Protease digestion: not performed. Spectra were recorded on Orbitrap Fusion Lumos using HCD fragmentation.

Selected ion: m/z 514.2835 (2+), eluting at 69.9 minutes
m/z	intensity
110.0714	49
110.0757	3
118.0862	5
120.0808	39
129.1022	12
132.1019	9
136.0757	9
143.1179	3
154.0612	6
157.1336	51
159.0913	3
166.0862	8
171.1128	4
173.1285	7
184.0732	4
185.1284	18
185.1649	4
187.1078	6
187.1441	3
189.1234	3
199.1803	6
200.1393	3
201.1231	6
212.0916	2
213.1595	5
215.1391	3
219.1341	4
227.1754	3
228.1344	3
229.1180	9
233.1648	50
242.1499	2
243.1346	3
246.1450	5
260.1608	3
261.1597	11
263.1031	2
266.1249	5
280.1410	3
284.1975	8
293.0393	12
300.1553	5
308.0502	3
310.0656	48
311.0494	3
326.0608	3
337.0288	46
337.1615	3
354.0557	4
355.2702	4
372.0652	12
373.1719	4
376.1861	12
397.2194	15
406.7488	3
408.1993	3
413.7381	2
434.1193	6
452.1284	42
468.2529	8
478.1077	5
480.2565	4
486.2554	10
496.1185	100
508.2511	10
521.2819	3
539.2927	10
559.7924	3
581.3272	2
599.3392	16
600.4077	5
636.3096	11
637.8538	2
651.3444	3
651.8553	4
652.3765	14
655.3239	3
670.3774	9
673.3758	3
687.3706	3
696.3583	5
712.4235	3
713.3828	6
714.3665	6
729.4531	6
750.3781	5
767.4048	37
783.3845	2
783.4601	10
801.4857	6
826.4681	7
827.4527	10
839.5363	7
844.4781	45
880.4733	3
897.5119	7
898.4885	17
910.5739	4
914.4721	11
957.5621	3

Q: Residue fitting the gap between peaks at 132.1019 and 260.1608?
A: Observed difference: 128.0589. Matching residue: glutamine (Q). Residue mass: 128.0586.

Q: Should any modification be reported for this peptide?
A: No modification to report.

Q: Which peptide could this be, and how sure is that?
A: LFDLAAHQI
Confidence: confident

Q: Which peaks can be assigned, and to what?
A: 233.16 is a2, 110.07 is H immonium, 120.08 is F immonium, 767.40 is y7, 397.22 is y3, 652.38 is y6, 376.19 is b3, 261.16 is b2, 914.47 is y8, 539.29 is y5, 132.10 is y1, 468.25 is y4, 750.38 is y7-NH3, 300.16 is DLA internal, 408.20 is AAHQ internal, 280.14 is AAH internal, 243.13 is y2-NH3, 260.16 is y2, 337.16 is AHQ internal, 242.15 is y2-H2O

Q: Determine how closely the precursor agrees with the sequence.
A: Theoretical m/z = 514.2822, thus error = +2.5 ppm.

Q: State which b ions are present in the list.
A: b2 and b3.

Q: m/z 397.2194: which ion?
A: The peak at m/z 397.2194 comes from y3, that is, the last 3 residues (HQI), charge 1+.

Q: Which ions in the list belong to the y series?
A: y1, y2, y3, y4, y5, y6, y7 and y8.